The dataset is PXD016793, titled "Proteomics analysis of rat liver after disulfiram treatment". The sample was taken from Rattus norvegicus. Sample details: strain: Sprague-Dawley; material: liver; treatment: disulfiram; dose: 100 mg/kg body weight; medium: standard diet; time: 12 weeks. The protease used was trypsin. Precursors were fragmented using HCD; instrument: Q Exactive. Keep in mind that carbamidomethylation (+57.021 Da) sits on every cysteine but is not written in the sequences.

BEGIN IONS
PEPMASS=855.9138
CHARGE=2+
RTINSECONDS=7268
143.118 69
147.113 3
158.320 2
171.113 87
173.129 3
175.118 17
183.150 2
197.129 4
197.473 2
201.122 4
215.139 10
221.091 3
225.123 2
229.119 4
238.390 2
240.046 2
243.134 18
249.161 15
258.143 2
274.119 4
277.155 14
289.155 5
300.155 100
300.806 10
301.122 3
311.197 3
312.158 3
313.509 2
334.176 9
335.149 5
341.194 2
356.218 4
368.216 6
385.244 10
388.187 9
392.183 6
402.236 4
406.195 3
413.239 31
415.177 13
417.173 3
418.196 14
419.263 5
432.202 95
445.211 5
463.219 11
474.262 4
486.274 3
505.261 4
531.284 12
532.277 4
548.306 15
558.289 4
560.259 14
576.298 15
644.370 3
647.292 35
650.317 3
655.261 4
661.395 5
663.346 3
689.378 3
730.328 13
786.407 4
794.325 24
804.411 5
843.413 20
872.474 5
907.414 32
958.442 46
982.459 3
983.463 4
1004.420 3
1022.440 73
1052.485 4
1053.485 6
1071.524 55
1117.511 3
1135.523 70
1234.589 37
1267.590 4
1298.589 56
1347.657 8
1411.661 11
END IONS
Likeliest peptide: GLELYLDLM(ox)SQPCR (confidence 0.99)
Chemical formula: C73H119N19O24S2 | Precursor mass error: +0.8 ppm | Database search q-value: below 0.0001 | Measured neutral mass: 1709.813 Da
Identified fragments:
b3: 300.16
y3: 432.20
b2: 171.11
y8: 1022.44
y9: 1135.52
a2: 143.12
y10: 1298.59
y9-CH4SO: 1071.52
y8-CH4SO: 958.44
y10-CH4SO: 1234.59
y5: 647.29
y7: 907.41
b4: 413.24
y6: 794.33
y7-CH4SO: 843.41
int. LE: 243.13
y1: 175.12
int. LY-CO: 249.16
a5: 548.31
b5: 576.30
y4: 560.26
int. LY: 277.16
y6-CH4SO: 730.33
y3-NH3: 415.18
y11: 1411.66
a4: 385.24
int. LE-CO: 215.14
int. ELY-H2O: 388.19
int. YLD: 392.18
b7: 804.41
y2: 335.15
a6: 661.40
b5-H2O: 558.29
int. LD-CO: 201.12
int. LD: 229.12
int. LEL: 356.22
b7-H2O: 786.41
int. LYLD: 505.26
y8-H2O: 1004.42
y9-H2O: 1117.51
b6: 689.38
int. ELY: 406.20
int. LE-H2O: 225.12